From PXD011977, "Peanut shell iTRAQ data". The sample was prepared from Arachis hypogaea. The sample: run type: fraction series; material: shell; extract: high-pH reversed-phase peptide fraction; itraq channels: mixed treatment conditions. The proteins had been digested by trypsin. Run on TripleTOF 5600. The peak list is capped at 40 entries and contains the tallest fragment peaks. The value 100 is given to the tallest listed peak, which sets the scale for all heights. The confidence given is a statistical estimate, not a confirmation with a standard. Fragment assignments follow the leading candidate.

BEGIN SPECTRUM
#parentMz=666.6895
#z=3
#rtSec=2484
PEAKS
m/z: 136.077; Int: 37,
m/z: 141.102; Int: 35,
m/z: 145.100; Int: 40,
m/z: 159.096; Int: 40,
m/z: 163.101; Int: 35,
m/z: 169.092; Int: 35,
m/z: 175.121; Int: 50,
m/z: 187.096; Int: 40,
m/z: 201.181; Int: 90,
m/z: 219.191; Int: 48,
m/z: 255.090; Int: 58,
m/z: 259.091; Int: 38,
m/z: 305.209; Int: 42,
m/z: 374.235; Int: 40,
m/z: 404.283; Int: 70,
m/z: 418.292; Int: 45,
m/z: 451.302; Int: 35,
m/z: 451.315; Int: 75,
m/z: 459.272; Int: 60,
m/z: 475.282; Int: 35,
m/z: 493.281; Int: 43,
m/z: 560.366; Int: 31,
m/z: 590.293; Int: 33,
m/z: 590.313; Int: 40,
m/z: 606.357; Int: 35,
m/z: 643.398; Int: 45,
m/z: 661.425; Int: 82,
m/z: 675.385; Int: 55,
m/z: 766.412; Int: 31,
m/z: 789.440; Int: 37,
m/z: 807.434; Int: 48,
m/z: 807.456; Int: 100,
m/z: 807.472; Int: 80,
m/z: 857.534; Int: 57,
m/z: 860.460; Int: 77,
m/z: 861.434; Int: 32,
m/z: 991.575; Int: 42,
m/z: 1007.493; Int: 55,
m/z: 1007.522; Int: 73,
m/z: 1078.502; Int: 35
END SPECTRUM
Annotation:
175.12,y1 +R
459.27,y5
590.31,y6 +M
860.46,y9 +GNV
1007.52,y10 +F
807.46,b5
991.58,b7 +LA
475.28,b2-H2O
789.44,b5-H2O
Peptide call: (itraq8)-STLSNLAFGNVMAAAAR (confidence 0.90)
Molecular formula: C79[13C]7H144N25[15N]O26S; Monoisotopic mass: 1997.0671 Da; Mass error: -10.2 ppm; Bonds covered: 6 of 16; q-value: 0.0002; Precursor neutral mass: 1997.047 Da; Residues whose order the peaks leave open: S1-N5, L6-A7, G9-V11